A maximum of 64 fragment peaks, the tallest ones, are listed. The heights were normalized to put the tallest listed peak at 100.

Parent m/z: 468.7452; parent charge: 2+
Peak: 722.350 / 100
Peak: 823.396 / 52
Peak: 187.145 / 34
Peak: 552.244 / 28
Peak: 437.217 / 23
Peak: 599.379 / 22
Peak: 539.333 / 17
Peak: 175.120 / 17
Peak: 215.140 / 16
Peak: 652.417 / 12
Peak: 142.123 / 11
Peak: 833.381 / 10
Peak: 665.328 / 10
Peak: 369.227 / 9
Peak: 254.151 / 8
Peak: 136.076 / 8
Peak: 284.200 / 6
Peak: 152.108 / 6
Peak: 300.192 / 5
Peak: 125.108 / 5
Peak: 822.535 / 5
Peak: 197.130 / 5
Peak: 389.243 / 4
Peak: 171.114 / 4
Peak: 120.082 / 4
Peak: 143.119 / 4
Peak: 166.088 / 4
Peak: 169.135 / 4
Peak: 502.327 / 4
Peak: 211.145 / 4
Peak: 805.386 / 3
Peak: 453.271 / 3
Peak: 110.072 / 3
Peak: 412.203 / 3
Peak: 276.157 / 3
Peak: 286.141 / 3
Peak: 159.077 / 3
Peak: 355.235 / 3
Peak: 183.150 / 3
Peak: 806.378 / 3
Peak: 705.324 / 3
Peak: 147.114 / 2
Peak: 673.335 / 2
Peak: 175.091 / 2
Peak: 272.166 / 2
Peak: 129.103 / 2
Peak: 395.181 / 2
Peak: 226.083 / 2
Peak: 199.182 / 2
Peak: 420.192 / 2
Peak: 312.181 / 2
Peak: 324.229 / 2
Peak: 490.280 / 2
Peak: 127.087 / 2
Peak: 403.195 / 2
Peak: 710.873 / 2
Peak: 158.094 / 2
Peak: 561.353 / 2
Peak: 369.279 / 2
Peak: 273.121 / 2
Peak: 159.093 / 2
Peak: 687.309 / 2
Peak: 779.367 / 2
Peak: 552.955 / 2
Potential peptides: {"LTGLDFDR": "very high, 99%"}
Calculated monoisotopic mass: 935.4712 Da
From protein: Carbamoyl phosphate synthase large chain (carB, A0A1M6J1Q2)
Protein positions: 500-507
Order not shown by the fragments: F6-D7
Fragment assignments:
Peak: 722.350 / 100 (y(6))
Peak: 823.396 / 52 (y(7))
Peak: 187.145 / 34 (a(2))
Peak: 552.244 / 28 (y(4))
Peak: 437.217 / 23 (y(3))
Peak: 599.379 / 22 (none)
Peak: 539.333 / 17 (none)
Peak: 175.120 / 17 (y(1))
Peak: 215.140 / 16 (b(2))
Peak: 652.417 / 12 (none)
Peak: 142.123 / 11 (none)
Peak: 833.381 / 10 (none)
Peak: 665.328 / 10 (y(5))
Peak: 369.227 / 9 (none)
Peak: 254.151 / 8 (b(3)-18)
Peak: 136.076 / 8 (none)
Peak: 284.200 / 6 (none)
Peak: 152.108 / 6 (none)
Peak: 300.192 / 5 (none)
Peak: 125.108 / 5 (none)
Peak: 822.535 / 5 (none)
Peak: 197.130 / 5 (b(2)-18)
Peak: 389.243 / 4 (none)
Peak: 171.114 / 4 (GL internal)
Peak: 120.082 / 4 (immonium F)
Peak: 143.119 / 4 (GL-28 internal)
Peak: 166.088 / 4 (none)
Peak: 169.135 / 4 (none)
Peak: 502.327 / 4 (none)
Peak: 211.145 / 4 (none)
Peak: 805.386 / 3 (y(7)-18)
Peak: 453.271 / 3 (none)
Peak: 110.072 / 3 (none)
Peak: 412.203 / 3 (y(7)^2)
Peak: 276.157 / 3 (none)
Peak: 286.141 / 3 (GLD internal)
Peak: 159.077 / 3 (TG internal)
Peak: 355.235 / 3 (none)
Peak: 183.150 / 3 (none)
Peak: 806.378 / 3 (y(7)-17)
Peak: 705.324 / 3 (y(6)-17)
Peak: 147.114 / 2 (none)
Peak: 673.335 / 2 (none)
Peak: 175.091 / 2 (none)
Peak: 272.166 / 2 (none)
Peak: 129.103 / 2 (none)
Peak: 395.181 / 2 (none)
Peak: 226.083 / 2 (none)
Peak: 199.182 / 2 (none)
Peak: 420.192 / 2 (y(3)-17)
Peak: 312.181 / 2 (none)
Peak: 324.229 / 2 (none)
Peak: 490.280 / 2 (none)
Peak: 127.087 / 2 (none)
Peak: 403.195 / 2 (y(7)-18^2)
Peak: 710.873 / 2 (none)
Peak: 158.094 / 2 (y(1)-17)
Peak: 561.353 / 2 (none)
Peak: 369.279 / 2 (none)
Peak: 273.121 / 2 (y(2)-17)
Peak: 159.093 / 2 (none)
Peak: 687.309 / 2 (none)
Peak: 779.367 / 2 (none)
Peak: 552.955 / 2 (none)

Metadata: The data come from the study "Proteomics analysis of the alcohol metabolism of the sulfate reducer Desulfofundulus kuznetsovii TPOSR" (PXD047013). Source organism: Desulfofundulus sp. TPOSR. Cell pellets sonicated in Tris-HCl, reduced (DTT), denatured (urea), alkylated (acrylamide), protein aggregation capture on magnetic beads, trypsin digestion, C8 cleanup; nanoLC C18 50 min gradient, Orbitrap Exploris 480 MS/MS, label-free quantification. Sample conditions: strain: TPOSR (DSM 110707); genome: GCF_011393055.1; material: cells; treatment: lactate (20 mM) as electron donor; time: mid-exponential phase. Enzyme: trypsin. MS2 spectra: HCD, acquired on Orbitrap Exploris 480.